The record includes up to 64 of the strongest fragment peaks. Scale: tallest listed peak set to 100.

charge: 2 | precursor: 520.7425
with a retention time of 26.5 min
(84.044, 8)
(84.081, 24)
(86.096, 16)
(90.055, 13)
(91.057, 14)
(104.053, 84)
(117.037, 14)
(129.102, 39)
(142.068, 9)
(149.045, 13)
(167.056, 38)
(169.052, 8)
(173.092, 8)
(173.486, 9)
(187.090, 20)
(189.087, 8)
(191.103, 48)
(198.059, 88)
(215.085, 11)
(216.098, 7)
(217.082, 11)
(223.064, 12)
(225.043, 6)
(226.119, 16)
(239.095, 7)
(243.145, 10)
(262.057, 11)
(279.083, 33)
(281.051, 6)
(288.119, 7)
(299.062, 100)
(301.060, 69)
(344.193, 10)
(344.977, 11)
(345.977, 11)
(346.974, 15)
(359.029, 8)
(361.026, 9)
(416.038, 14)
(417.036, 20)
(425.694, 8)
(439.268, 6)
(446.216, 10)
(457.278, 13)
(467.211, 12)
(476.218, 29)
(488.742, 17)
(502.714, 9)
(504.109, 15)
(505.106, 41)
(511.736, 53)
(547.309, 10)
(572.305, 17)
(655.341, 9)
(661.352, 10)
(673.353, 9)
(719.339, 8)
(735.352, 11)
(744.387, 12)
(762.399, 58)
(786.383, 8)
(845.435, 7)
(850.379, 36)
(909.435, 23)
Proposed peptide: MM[Oxidation]TNKLDTA (confidence 98%)
Modifications: oxidation on M2; Chemical formula: C41H73N11O16S2; Monoisotopic mass: 1039.4678 Da; Matched intensity: 44%; Bond coverage: 7 of 8; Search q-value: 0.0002; From protein: Transmembrane protein 33 (TMEM33, P57088); Protein positions: 18-26; Order not fixed by the main ion series: K5-L6
Identified fragments: immonium K-NH3 84.081 | immonium L/I 86.096 | y1 90.055 | immonium M 104.053 | y2-H2O 173.092 | y2 191.103 | b2-CH4SO 215.085 | b2 279.083 | y3-H2O 288.119 | int(TNK) 344.193 | b7²⁺ 425.694 | y8-H2O²⁺ 446.216 | int(TNKL) 457.278 | b8-H2O²⁺ 467.211 | b8²⁺ 476.218 | precursor-CH4SO²⁺ 488.742 | precursor-H2O²⁺ 511.736 | y5 547.309 | y6 661.352 | b6 735.352 | y7-H2O 744.387 | y7 762.399 | b7-CH4SO 786.383 | y8-CH4SO 845.435 | b7 850.379 | y8 909.435

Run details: Sample from Homo sapiens. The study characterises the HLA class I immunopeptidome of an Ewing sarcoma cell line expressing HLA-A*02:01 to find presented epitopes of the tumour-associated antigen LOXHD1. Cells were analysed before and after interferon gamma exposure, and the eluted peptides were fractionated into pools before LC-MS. The analysis was done without digesting the sample with a protease. Instrument: Orbitrap Fusion; fragmentation: HCD.